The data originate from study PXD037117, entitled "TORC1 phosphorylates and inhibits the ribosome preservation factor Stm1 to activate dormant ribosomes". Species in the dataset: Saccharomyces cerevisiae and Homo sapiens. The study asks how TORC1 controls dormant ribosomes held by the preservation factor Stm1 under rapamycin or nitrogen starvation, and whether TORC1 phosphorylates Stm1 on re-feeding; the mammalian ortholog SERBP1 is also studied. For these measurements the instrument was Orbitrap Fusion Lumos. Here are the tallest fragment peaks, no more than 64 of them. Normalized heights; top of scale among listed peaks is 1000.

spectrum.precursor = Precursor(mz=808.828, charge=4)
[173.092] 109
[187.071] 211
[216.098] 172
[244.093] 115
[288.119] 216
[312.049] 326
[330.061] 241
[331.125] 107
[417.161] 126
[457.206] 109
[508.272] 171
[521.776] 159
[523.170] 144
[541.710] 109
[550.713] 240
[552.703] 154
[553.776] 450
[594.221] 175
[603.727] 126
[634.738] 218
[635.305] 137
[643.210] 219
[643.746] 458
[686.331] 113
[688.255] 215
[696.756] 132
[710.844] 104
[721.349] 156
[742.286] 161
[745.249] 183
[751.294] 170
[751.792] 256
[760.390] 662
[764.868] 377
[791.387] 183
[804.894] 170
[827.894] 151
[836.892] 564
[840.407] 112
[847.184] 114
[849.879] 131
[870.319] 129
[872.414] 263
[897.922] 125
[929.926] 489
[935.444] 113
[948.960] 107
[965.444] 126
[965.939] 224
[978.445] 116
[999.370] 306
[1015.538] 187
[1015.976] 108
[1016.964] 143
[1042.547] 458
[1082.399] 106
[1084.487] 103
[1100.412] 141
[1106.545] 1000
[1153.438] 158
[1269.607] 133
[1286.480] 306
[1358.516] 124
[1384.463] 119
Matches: unassigned
Observed mass: 3231.283 Da